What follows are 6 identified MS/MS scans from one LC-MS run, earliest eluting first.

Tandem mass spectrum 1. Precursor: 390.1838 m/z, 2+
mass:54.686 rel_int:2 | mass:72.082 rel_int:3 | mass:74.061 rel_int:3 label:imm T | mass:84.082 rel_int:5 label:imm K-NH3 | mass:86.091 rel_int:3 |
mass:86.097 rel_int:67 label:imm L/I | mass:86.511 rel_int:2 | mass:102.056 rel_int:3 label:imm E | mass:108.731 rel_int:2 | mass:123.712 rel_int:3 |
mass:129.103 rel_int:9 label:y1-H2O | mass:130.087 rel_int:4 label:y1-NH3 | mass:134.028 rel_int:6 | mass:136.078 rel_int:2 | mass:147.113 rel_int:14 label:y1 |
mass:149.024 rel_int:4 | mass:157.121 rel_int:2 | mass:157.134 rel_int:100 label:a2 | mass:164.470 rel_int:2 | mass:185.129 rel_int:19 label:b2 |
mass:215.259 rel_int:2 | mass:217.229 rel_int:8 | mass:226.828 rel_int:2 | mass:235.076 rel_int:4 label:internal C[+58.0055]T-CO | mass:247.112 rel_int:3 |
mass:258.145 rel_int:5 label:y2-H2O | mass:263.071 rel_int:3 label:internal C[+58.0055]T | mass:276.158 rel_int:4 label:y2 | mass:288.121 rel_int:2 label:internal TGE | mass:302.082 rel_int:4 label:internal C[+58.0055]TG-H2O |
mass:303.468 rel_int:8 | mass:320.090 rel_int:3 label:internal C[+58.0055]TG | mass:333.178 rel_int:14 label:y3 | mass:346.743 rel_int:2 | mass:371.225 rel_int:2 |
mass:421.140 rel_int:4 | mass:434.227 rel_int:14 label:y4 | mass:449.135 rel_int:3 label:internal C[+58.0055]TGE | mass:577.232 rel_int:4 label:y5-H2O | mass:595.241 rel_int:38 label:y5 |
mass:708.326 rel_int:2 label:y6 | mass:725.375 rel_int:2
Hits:
* ALC[+58.0055]TGEK, probability 0.90

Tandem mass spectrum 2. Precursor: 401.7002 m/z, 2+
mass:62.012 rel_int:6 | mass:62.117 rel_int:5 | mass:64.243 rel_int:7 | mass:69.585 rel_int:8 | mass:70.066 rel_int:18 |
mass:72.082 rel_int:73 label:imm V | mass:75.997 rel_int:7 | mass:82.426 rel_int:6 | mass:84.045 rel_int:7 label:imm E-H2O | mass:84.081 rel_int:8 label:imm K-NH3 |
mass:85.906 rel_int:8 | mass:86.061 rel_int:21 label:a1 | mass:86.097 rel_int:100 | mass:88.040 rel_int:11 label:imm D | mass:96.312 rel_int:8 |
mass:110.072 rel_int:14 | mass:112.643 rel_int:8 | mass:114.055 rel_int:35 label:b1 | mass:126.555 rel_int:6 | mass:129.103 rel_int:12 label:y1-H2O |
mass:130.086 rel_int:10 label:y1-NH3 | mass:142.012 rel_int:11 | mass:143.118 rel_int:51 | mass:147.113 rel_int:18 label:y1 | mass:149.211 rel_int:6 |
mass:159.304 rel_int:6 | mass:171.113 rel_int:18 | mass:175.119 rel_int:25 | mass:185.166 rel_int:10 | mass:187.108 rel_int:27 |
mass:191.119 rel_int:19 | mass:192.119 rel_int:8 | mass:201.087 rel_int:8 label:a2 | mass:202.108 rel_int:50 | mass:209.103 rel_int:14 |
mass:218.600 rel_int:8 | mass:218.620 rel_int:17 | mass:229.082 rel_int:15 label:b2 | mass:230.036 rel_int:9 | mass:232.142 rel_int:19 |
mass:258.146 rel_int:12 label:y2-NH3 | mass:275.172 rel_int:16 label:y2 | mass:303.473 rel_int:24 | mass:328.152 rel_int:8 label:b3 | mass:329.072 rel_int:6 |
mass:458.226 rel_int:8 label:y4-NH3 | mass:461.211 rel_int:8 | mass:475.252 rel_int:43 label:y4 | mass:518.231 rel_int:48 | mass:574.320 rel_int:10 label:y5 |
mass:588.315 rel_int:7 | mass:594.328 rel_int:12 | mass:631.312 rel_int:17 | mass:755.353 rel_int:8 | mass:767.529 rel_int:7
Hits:
* (ac)-ADVAEQK, probability 0.99

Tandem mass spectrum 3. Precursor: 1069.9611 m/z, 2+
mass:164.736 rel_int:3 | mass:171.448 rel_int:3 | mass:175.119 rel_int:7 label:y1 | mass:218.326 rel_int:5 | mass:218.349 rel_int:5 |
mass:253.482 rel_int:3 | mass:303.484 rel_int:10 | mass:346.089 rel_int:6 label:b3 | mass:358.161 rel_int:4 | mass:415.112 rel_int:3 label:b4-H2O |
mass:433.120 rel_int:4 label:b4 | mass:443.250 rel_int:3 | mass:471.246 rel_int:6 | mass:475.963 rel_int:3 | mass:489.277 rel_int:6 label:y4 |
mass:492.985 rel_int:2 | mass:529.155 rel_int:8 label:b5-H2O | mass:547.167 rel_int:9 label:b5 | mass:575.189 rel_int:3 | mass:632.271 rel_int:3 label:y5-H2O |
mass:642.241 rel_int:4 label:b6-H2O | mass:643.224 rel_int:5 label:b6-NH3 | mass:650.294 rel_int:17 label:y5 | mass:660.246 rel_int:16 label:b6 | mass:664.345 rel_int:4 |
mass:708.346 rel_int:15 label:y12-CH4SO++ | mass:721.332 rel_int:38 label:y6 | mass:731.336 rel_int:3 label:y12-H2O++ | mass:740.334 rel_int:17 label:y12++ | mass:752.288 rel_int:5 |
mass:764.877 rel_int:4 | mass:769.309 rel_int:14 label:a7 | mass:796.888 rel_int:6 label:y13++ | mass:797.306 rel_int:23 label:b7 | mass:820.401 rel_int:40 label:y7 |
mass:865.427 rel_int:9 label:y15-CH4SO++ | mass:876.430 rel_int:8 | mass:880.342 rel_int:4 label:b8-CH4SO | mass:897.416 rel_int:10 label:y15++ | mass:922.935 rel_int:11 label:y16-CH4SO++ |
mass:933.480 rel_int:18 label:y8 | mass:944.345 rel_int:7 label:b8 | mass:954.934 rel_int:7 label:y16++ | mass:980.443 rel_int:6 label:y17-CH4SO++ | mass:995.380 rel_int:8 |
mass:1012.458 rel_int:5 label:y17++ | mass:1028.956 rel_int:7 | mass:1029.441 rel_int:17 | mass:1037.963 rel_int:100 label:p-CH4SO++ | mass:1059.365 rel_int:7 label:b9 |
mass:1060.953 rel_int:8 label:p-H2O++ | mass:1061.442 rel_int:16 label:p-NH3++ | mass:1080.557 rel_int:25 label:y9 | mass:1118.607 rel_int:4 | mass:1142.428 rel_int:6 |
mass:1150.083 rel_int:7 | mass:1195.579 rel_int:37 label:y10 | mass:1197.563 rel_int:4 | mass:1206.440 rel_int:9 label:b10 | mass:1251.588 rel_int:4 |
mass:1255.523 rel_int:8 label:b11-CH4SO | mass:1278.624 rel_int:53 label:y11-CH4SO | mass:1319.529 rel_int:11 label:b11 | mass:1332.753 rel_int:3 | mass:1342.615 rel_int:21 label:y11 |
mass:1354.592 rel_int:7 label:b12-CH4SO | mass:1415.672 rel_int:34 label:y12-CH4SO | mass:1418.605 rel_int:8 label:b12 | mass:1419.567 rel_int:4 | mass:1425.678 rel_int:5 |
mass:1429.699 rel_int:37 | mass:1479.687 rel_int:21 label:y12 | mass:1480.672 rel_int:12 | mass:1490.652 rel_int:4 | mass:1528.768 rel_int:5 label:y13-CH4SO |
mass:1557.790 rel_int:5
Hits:
* DDDSNLHM[+15.9949]DFIVAC[+58.0055]SNLR, probability 0.90

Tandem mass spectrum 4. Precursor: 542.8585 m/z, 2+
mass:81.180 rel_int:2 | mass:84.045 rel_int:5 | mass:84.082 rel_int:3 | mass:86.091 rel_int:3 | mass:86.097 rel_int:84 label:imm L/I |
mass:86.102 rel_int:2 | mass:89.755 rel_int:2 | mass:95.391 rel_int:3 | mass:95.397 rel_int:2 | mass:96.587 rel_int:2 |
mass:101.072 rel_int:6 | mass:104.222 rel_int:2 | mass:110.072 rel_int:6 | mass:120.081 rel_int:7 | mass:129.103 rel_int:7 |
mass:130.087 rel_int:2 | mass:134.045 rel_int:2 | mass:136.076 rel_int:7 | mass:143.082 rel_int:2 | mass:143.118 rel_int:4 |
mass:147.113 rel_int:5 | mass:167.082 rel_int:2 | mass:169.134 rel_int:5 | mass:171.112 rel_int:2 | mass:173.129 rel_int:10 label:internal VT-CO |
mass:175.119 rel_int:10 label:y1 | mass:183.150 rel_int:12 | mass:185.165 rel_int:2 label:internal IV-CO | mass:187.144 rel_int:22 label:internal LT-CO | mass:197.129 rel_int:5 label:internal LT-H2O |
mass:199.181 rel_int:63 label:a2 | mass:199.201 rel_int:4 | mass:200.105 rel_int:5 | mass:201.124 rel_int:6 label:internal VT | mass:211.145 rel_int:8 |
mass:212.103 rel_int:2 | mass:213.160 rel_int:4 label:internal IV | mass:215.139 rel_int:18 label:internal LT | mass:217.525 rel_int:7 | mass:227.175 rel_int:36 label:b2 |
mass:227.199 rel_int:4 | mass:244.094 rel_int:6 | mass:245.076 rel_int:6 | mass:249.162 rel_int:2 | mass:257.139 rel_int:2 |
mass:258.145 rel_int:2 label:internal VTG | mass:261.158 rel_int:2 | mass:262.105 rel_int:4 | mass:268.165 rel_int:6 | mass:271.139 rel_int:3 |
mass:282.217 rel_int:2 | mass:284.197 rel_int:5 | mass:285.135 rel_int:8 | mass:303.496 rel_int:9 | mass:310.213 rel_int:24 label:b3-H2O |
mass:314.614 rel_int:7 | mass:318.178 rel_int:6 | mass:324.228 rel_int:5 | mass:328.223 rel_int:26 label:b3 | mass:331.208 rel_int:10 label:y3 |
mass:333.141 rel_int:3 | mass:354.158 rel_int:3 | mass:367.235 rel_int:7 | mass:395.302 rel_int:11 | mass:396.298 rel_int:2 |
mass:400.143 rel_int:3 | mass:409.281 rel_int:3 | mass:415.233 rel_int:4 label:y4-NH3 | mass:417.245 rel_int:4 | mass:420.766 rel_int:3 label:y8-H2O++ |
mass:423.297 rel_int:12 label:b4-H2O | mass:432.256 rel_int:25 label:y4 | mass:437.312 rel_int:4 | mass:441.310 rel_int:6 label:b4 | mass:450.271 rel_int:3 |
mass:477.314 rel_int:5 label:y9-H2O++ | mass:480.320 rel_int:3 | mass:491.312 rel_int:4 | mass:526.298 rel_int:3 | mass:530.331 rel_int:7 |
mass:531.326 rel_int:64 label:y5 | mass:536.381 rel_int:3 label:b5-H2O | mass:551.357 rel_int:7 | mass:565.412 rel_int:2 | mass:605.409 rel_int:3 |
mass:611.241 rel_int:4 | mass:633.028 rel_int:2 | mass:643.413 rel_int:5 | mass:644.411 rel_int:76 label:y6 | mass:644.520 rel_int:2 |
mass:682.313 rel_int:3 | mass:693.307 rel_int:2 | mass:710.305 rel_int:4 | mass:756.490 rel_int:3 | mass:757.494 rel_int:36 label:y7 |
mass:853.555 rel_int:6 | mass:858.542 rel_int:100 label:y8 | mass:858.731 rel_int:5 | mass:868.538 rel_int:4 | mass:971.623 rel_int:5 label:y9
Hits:
* LLTLIVTGVR, probability 0.99

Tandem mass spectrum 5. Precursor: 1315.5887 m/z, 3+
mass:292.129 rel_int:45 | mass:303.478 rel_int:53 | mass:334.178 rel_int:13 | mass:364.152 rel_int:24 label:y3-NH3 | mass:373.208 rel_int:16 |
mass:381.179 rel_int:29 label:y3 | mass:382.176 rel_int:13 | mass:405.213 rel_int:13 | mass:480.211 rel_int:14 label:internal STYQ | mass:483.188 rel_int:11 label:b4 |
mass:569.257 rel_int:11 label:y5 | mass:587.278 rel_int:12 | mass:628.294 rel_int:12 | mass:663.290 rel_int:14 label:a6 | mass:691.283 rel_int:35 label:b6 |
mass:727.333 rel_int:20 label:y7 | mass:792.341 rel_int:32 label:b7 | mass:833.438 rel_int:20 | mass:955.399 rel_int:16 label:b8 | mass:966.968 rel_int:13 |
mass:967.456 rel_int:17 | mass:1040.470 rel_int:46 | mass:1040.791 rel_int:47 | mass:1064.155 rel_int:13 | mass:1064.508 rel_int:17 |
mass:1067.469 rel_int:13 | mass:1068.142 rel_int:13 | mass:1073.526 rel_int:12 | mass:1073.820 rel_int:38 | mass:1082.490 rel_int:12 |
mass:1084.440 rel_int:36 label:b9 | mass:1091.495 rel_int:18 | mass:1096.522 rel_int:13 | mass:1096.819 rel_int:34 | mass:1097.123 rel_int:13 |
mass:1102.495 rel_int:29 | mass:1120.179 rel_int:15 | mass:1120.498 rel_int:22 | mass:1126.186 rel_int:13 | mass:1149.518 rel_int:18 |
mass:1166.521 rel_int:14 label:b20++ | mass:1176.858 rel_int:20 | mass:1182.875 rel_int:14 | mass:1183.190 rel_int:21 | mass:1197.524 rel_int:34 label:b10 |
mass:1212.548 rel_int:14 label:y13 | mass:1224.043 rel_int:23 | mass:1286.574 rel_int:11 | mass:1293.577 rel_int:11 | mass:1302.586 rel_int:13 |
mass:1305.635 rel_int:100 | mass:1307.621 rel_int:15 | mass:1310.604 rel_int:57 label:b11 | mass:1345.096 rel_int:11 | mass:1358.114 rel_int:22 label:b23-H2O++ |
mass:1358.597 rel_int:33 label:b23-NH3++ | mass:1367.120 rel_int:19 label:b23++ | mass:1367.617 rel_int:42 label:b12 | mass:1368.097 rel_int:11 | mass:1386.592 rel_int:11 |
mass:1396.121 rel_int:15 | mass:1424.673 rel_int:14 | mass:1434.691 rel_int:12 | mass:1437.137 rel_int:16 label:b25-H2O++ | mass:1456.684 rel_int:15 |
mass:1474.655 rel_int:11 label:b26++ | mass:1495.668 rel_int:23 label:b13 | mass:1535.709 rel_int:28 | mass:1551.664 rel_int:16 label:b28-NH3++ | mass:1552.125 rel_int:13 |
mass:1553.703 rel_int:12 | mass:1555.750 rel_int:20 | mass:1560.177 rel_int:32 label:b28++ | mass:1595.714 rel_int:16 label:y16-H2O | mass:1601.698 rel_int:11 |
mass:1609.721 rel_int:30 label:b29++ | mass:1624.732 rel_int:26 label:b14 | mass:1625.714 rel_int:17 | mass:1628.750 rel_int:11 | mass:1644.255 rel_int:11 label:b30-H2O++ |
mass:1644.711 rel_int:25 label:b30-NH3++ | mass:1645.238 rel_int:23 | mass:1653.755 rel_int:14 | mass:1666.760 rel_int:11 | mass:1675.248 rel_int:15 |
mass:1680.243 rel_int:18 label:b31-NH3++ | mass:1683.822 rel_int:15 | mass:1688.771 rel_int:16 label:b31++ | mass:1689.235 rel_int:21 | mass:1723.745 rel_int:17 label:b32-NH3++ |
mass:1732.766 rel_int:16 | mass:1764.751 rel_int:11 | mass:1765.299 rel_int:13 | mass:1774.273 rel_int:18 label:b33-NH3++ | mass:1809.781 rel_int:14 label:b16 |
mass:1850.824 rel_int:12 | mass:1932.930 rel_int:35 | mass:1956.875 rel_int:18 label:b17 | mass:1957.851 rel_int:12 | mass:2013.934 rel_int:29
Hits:
* DYFGAHTYELLGQEGQFHHTNWTGTGGNVSASTYQA, probability 0.99

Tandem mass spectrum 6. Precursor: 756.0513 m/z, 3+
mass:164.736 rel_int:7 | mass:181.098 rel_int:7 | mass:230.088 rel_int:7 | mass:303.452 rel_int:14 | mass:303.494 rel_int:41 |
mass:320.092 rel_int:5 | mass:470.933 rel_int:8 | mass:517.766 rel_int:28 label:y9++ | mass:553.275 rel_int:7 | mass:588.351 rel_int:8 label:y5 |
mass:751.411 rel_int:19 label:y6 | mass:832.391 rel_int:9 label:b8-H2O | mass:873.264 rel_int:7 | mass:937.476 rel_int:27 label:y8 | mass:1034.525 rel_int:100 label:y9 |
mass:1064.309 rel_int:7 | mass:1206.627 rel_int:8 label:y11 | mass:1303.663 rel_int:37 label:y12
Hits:
* DGTVSVQYLPTAPGEYQVSVR, probability 0.90

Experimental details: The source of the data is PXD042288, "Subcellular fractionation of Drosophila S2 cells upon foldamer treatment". The biological material was derived from Drosophila melanogaster. The study examines how synthetic foldamers that mimic double-stranded DNA affect the chromatin-bound proteome, with a focus on interference with the origin recognition complex. Drosophila cells were grown with 10 µM foldamer or without foldamer for 48 h, then separated into subcellular fractions for proteomic comparison. Cells were separated with a subcellular protein fractionation kit with an adapted MNase step, then digested by iST with SP3. Peptides were run on nanoLC C18 with a 50-min gradient and DDA on a Q Exactive HF or Orbitrap Exploris 480. Conditions of this sample: material: cultured cells; medium: Schneider's Drosophila medium; time: 48 h. Enzyme used for proteolysis: trypsin. Tandem mass spectra were obtained on Q Exactive HF by means of HCD fragmentation.